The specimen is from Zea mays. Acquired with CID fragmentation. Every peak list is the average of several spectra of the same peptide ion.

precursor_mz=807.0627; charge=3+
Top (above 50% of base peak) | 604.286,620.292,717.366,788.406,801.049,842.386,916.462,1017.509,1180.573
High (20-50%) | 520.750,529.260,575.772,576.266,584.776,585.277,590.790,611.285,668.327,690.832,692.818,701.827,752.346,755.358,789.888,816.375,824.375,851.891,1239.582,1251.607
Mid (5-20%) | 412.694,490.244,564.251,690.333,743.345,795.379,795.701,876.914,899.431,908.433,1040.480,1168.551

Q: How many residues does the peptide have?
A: Peptide length = 22 residues.

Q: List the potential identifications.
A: IHTTSQSSPTQAYTQAINDLDK
Reliability: high, 99%
Lower-ranked matches: none

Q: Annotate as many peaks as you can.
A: y4 = 490.244; y5 = 604.286; y6 = 717.366; y7 = 788.406; y8 = 916.462; y9 = 1017.509; y10 = 1180.573; y10^2 = 590.790; y11 = 1251.607; y12^2 = 690.333; b6 = 668.327; b7 = 755.358; b8 = 842.386; b10 = 1040.480; b10^2 = 520.750; b11 = 1168.551; b11^2 = 584.776; b12 = 1239.582; b12^2 = 620.292; b13^2 = 701.827; b14^2 = 752.346; b15^2 = 816.375; b16^2 = 851.891; b17^2 = 908.433; y8-NH3 = 899.431; b8-H2O = 824.375; b8-H2O^2 = 412.694; b11-H2O^2 = 575.772; b11-NH3^2 = 576.266; b12-H2O^2 = 611.285; b13-H2O^2 = 692.818; b14-H2O^2 = 743.345; p-H2O^3 = 801.049; b11^2 iso1 = 585.277

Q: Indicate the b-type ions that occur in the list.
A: b6, b7, b8, b10, b11, b12, b13, b14, b15, b16 and b17.